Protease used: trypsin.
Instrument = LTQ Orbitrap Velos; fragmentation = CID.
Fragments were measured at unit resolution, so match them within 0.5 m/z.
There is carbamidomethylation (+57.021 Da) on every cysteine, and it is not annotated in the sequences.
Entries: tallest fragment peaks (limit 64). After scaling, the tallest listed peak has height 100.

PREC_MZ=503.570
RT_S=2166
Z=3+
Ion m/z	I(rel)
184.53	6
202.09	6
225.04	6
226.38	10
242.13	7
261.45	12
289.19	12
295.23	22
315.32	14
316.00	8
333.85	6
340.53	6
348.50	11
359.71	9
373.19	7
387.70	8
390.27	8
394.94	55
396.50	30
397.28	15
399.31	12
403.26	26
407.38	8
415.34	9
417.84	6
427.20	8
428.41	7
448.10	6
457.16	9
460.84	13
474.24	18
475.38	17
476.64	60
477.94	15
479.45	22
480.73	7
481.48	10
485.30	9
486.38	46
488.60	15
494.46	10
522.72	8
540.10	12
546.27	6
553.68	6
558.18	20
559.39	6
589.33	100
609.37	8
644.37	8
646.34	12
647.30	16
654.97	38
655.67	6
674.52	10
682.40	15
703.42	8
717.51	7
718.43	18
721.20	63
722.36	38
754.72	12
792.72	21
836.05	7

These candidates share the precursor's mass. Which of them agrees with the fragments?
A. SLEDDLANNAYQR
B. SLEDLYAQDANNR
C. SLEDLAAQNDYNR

Option B. b and y ions that find a matching peak: 3 for A, 13 for B and 5 for C.

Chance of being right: 99%
Fragment annotation:
- y(5), 589.33
- b(6), 721.20
- y(8)^2, 476.64
- y(7)^2, 394.94
- y(11)^2, 654.97
- b(6) isotope, 722.36
- y(3), 403.26
- y(5)^2, 295.23
- b(5), 558.18
- y(4), 474.24
- b(8)^2, 460.84
- y(2), 289.19
- b(4)-H2O, 427.20
- b(7)-H2O^2, 387.70
- y(6), 717.51
- b(10)^2, 553.68
- y(3)^2, 202.09